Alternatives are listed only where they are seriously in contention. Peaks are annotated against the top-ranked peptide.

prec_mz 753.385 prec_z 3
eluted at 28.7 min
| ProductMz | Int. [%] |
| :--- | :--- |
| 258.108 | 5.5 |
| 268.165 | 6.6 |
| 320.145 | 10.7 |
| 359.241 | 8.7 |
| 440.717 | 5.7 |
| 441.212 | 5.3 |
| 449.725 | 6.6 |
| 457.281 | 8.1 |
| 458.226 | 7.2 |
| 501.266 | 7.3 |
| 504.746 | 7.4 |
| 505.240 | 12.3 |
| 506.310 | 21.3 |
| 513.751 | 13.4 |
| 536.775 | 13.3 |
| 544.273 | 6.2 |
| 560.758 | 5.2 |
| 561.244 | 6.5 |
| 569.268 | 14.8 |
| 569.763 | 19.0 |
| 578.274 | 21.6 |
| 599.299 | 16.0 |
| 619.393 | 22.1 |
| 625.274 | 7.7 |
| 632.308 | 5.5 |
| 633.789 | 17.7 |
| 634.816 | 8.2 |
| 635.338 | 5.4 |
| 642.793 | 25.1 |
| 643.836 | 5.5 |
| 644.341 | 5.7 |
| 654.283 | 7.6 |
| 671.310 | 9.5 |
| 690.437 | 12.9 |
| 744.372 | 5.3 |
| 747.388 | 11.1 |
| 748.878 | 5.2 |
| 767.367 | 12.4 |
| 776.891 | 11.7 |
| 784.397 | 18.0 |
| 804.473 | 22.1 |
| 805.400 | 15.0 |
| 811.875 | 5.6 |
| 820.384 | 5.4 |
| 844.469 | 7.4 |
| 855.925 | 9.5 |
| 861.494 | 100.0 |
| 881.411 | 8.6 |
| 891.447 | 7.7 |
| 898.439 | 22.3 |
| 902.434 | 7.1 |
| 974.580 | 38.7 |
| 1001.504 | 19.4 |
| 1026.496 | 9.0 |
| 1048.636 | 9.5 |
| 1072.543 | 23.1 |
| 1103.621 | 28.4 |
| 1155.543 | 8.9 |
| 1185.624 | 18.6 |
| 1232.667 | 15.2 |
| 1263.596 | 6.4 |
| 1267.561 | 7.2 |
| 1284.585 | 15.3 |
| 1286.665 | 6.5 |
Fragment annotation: 359.241: y3, 506.310: y4, 619.393: y5, 690.437: y6, 804.473: y7, 861.494: y8, 974.580: y9, 1103.621: y10, 1232.667: y11, 671.310: b5, 784.397: b6, 898.439: b7, 449.725: b7 2+, 1026.496: b8, 513.751: b8 2+, 1155.543: b9, 578.274: b9 2+, 1284.585: b10, 642.793: b10 2+, 820.384: b14 2+, 844.469: y8-NH3, 654.283: b5-NH3, 767.367: b6-NH3, 881.411: b7-NH3, 440.717: b7-H2O 2+, 441.212: b7-NH3 2+, 504.746: b8-H2O 2+, 505.240: b8-NH3 2+, 569.268: b9-H2O 2+, 569.763: b9-NH3 2+, 1267.561: b10-NH3, 633.789: b10-H2O 2+, 811.875: b14-NH3 2+, 747.388: precursor-H2O 3+, 258.108: QE internal
Best hit: QQREELNQEEIGNALFLAR
Conf.: good, 90%
PTMs: none
Molecular formula: C96H156N30O33
Theoretical neutral mass: 2257.1451 Da
Share of listed intensity explained: 68%
Backbone bonds with an ion: 12 of 18
Protein's organism: Myxococcus xanthus
Precursor neutral mass: 2257.133 Da
Residues whose order the peaks leave open: Q1-E5, L17-R19

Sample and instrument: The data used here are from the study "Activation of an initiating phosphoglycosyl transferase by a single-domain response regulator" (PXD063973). Species of origin: Myxococcus xanthus DK 1622. Experimental condition: strain: DK1622 background; material: cells. Digestion enzyme: trypsin. Measured on Orbitrap Exploris 480 (HCD).